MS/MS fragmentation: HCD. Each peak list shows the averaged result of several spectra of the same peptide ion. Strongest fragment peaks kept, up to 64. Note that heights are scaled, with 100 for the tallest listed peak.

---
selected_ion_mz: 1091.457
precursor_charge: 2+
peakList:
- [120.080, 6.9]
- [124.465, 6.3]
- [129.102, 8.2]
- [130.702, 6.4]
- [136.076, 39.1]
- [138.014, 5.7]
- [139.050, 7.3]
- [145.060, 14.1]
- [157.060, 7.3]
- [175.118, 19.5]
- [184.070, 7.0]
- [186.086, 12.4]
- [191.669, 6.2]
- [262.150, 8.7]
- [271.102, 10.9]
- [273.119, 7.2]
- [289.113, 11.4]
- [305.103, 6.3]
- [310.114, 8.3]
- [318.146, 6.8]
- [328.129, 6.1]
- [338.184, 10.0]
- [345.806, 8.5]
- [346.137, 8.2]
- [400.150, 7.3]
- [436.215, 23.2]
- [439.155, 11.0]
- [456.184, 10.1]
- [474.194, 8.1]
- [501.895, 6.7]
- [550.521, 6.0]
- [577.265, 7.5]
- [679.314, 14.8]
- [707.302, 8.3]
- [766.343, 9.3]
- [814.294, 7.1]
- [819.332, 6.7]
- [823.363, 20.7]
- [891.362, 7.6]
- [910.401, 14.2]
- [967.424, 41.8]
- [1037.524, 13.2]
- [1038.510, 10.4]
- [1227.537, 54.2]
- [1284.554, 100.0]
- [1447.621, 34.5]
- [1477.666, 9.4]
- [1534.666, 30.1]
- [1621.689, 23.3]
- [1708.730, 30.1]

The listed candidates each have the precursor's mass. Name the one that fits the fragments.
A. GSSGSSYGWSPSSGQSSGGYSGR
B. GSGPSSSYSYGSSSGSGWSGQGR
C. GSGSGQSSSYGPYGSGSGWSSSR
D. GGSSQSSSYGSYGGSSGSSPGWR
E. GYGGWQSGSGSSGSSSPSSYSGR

C fits best. How many b and y ions does each candidate match? 5 for A, 2 for B, 18 for C, 3 for D and 1 for E.

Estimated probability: 99%
Marked peaks: 136.08 = Imm-Y, 145.06 = b2, 175.12 = y1, 184.07 = b3-18, 186.09 = int GQ, 262.15 = y2, 271.10 = b4-18, 273.12 = int SGQ, 289.11 = b4, 318.15 = a5, 328.13 = b5-18, 346.14 = b5, 436.22 = y4, 456.18 = b6-18, 474.19 = b6, 679.31 = y6, 766.34 = y7, 823.36 = y8, 910.40 = y9, 967.42 = y10, 1227.54 = y12, 1284.55 = y13, 1447.62 = y14, 1534.67 = y15, 1621.69 = y16, 1708.73 = y17